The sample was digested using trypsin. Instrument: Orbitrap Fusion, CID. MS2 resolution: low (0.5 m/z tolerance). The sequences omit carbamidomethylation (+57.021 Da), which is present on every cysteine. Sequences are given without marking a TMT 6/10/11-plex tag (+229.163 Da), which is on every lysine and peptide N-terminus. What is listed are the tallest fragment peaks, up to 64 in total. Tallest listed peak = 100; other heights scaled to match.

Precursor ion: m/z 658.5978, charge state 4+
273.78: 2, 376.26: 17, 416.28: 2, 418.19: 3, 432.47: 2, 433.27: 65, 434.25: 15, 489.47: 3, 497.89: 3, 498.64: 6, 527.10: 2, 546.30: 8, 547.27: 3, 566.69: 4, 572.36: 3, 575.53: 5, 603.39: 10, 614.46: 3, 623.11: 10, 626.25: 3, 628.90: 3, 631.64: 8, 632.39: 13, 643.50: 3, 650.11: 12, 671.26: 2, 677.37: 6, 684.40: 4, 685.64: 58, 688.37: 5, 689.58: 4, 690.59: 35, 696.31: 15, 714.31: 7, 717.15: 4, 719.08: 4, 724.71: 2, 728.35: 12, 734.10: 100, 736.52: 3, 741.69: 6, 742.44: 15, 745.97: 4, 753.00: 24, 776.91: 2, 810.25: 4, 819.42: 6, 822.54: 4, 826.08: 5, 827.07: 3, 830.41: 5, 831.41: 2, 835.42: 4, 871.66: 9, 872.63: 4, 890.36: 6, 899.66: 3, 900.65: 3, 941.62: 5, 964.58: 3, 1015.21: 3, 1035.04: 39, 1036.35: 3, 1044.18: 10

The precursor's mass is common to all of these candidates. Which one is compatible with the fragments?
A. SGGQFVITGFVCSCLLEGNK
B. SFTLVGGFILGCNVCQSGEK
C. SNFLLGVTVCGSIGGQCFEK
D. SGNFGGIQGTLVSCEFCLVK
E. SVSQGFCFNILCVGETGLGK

It is E, SVSQGFCFNILCVGETGLGK.

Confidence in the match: firm, 99%
Peak assignments:
433.27	y2
685.64	b10^2
376.26	y1
434.25	y2 13C
603.39	y4
871.66	b13^2
546.30	y3
835.42	b6
547.27	y3 13C